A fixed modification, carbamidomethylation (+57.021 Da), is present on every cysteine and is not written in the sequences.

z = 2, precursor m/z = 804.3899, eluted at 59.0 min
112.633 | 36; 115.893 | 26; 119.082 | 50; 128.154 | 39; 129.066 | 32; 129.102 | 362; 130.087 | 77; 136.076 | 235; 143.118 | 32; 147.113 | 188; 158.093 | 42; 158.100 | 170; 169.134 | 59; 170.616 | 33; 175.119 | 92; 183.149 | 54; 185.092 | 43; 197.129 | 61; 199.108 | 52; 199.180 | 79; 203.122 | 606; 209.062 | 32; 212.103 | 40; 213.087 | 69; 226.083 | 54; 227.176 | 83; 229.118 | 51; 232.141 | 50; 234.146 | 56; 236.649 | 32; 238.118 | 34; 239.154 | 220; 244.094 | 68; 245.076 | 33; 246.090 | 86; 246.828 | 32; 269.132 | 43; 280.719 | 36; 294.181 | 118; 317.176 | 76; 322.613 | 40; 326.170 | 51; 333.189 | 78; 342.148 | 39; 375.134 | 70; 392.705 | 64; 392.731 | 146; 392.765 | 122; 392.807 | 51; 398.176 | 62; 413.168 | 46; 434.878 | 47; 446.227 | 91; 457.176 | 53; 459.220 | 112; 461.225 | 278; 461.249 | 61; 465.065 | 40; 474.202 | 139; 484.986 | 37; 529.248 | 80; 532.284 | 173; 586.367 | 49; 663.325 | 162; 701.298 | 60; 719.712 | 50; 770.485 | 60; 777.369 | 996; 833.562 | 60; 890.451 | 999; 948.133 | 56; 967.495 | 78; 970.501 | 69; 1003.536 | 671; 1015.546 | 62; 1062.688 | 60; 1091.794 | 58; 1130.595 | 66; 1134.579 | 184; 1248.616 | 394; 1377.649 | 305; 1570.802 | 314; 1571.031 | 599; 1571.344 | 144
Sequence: MVENMLINMAQTGR [high]
Error: +1.4 ppm
Explained intensity: 48%
Bond coverage: 11 of 13
Observed mass: 1606.765 Da
Marked peaks: 158.093 = y1-NH3; 175.119 = y1; 199.180 = internal-LI-CO; 203.122 = a2; 226.083 = internal-EN-H2O; 227.176 = internal-LI; 229.118 = internal-VE; 232.141 = y2; 244.094 = internal-EN; 246.090 = internal-NM; 333.189 = y3; 342.148 = b3-H2O; 375.134 = internal-ENM; 457.176 = b4-NH3; 461.249 = y4; 474.202 = b4; 532.284 = y5; 663.325 = y6; 701.298 = b6-NH3; 777.369 = y7; 890.451 = y8; 1003.536 = y9; 1134.579 = y10; 1248.616 = y11

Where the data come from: Origin (species): Schistosoma mansoni. Sample details: material: esophageal fragment; time: adult, 45 days after mouse infection. The digesting enzyme was trypsin.